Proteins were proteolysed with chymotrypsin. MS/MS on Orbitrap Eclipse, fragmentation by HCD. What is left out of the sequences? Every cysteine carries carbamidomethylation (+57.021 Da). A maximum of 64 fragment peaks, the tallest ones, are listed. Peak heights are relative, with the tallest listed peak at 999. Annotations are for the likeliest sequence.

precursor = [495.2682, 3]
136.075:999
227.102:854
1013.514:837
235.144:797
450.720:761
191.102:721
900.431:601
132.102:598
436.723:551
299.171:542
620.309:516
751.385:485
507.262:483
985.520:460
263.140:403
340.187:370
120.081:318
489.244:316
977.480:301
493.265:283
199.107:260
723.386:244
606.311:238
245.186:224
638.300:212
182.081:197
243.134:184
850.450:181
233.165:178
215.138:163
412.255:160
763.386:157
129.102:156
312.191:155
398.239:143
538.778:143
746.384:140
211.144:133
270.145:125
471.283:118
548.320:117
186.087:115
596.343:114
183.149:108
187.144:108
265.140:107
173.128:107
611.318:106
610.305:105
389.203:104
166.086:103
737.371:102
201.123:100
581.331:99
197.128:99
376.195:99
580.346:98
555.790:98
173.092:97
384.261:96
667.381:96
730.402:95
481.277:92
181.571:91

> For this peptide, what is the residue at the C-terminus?
Leucine or isoleucine (L/I).

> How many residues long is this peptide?
The peptide is 13 residues long.

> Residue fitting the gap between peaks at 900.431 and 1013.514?
The interval measures 113.083 and matches leucine or isoleucine (L/I), residue mass 113.084.

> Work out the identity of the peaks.
mz,ion
132.102,y1
136.075,immonium Y
235.144,a2
245.186,y2
263.140,b2
340.187,int LPE
450.720,b8++
471.283,y4
507.262,b9++
555.790,b10++
620.309,b11++
900.431,b8
985.520,a9
1013.514,b9

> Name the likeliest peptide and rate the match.
YVASREGHLPEIL
How sure: very high, 99%

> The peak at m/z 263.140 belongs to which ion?
m/z 263.140 is identified as b2, representing the first 2 residues (YV), charge 1+.

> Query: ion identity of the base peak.
The ion immonium Y gives the peak at m/z 136.075; it corresponds to the immonium ion of tyrosine.